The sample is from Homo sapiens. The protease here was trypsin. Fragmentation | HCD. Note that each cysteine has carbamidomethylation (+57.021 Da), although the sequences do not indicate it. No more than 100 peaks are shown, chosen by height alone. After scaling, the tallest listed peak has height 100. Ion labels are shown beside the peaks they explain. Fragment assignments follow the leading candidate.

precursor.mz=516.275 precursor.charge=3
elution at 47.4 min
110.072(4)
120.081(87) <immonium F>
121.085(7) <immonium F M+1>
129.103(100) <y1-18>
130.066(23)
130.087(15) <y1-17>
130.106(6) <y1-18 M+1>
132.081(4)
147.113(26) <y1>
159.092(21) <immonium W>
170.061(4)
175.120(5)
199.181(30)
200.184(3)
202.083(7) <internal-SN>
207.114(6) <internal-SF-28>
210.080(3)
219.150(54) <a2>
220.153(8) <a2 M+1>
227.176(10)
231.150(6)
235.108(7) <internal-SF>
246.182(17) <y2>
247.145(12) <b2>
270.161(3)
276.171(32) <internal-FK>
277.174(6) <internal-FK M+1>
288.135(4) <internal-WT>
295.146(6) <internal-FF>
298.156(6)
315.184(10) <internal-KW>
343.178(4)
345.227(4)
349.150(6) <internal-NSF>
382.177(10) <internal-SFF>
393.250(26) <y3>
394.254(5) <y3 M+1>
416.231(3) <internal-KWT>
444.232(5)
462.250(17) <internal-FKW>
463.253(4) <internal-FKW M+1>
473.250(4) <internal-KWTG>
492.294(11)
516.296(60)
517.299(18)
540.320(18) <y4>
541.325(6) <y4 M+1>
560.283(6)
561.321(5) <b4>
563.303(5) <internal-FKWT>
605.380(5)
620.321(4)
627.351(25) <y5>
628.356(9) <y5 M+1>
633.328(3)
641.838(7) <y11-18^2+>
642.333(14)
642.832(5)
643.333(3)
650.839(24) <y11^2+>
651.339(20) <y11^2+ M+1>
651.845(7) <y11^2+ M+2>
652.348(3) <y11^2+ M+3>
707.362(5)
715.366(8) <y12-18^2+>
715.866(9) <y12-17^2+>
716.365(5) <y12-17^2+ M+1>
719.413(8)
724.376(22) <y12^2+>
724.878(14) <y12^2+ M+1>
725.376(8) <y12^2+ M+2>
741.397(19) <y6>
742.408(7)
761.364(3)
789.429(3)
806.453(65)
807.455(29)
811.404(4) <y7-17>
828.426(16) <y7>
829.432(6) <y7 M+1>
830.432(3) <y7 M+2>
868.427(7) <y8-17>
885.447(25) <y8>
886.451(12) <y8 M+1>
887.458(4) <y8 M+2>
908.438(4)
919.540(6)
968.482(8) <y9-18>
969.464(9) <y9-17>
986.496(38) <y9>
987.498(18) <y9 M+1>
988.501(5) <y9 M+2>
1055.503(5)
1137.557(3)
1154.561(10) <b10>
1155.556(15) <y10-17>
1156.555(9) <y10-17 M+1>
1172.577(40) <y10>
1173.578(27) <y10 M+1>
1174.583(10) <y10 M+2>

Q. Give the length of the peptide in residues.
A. A total of 13 residues.

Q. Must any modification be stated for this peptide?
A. No, none to report.

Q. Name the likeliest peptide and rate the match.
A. VFKWTGSNSFFVK (confident)